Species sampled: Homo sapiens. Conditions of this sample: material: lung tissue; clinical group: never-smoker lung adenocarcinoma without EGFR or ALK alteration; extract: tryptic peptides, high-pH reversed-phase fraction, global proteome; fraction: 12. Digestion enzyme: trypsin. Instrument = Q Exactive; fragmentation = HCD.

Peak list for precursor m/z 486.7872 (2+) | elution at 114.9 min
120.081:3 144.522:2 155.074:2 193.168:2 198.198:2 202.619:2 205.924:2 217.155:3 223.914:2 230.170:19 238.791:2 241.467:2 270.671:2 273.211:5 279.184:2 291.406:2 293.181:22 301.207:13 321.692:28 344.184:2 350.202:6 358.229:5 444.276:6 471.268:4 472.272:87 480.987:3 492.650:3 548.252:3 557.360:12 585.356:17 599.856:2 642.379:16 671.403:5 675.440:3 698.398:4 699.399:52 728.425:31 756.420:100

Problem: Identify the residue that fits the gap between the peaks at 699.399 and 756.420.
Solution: With a residue mass of 57.021, glycine (G) matches the gap of 57.021.

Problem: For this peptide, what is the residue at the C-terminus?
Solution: Valine, written V.

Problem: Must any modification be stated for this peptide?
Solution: Yes. Modification list: a TMT 6/10/11-plex tag on the N-terminus.

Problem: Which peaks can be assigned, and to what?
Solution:
217.16 y2
301.21 b1
358.23 b2
472.27 b3
585.36 b4
642.38 b5
699.40 b6
756.42 b7
273.21 a1
444.28 a3
557.36 a4
671.40 a6
728.43 a7
230.17 whole tag

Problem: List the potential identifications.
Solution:
1) [TMT6plex]-AGNLGGGVV - secure, 99%

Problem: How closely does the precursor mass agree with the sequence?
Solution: The expected m/z is 486.7874, making the error -0.4 ppm.

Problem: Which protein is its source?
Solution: Large ribosomal subunit protein eL22 (RPL22, P35268), residues 53 to 61.

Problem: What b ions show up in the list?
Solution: b1, b2, b3, b4, b5, b6 and b7.